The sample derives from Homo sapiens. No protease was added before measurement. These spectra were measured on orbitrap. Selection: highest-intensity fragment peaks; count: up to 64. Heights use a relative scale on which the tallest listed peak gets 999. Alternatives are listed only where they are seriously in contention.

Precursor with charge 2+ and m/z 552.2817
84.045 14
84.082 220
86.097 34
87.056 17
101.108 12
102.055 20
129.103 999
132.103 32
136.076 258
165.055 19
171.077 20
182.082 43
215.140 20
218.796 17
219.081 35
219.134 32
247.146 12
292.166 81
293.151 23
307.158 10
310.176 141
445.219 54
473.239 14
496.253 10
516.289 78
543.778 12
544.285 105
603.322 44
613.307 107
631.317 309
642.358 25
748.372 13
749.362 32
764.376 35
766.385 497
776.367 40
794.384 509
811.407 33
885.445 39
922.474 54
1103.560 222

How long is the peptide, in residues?
9 residues.

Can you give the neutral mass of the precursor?
Applying (m/z − 1.00728) × 2 yields 1102.549 Da.

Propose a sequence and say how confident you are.
RSSNVSYKY (prob. 0.99)

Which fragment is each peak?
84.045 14 unknown
84.082 220 imm. K-NH3
86.097 34 unknown
87.056 17 imm. N
101.108 12 imm. K
102.055 20 unknown
129.103 999 unknown
132.103 32 unknown
136.076 258 imm. Y
165.055 19 unknown
171.077 20 unknown
182.082 43 y(1)+
215.140 20 unknown
218.796 17 unknown
219.081 35 unknown
219.134 32 unknown
247.146 12 unknown
292.166 81 y(2)-H2O+
293.151 23 y(2)-NH3+
307.158 10 b(6)-H2O++
310.176 141 y(2)+
445.219 54 b(4)+
473.239 14 y(3)+
496.253 10 unknown
516.289 78 a(5)+
543.778 12 unknown
544.285 105 b(5)+
603.322 44 a(6)+
613.307 107 b(6)-H2O+
631.317 309 b(6)+
642.358 25 unknown
748.372 13 unknown
749.362 32 unknown
764.376 35 unknown
766.385 497 a(7)+
776.367 40 b(7)-H2O+
794.384 509 b(7)+
811.407 33 unknown
885.445 39 unknown
922.474 54 b(8)+
1103.560 222 unknown

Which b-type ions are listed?
b4, b5, b6, b7 and b8.

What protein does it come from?
Cation-independent mannose-6-phosphate receptor (IGF2R, P11717), residues 2345 to 2353.

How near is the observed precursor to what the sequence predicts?
m/z calculated: 552.2776. Resulting error: +7.4 ppm.